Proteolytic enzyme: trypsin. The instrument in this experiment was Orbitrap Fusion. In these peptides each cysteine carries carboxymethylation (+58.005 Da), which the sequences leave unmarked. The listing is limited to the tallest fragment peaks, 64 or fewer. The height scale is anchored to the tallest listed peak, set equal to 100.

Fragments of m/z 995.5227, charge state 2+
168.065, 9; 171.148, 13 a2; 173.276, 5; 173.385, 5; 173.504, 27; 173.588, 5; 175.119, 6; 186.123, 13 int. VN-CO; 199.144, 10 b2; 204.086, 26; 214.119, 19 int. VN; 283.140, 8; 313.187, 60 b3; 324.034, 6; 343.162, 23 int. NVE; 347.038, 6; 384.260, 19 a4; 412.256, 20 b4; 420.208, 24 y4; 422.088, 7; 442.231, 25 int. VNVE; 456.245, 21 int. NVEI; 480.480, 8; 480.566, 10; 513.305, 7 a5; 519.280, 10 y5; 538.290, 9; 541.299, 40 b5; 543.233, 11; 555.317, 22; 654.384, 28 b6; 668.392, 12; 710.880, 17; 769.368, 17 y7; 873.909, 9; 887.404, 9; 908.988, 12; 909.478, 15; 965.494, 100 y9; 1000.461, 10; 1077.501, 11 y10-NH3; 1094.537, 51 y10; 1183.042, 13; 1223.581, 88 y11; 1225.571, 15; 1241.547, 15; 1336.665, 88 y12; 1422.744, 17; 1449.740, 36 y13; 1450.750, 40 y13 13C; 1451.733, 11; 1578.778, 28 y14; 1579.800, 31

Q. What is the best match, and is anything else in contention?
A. VVNVEIIEEPVSYVSGEK
How sure: high, 99%

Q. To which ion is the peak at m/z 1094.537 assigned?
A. m/z 1094.537 represents y10, namely the last 10 residues (EPVSYVSGEK), charge 1+.

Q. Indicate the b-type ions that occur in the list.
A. b2, b3, b4, b5 and b6.

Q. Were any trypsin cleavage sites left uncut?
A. None present.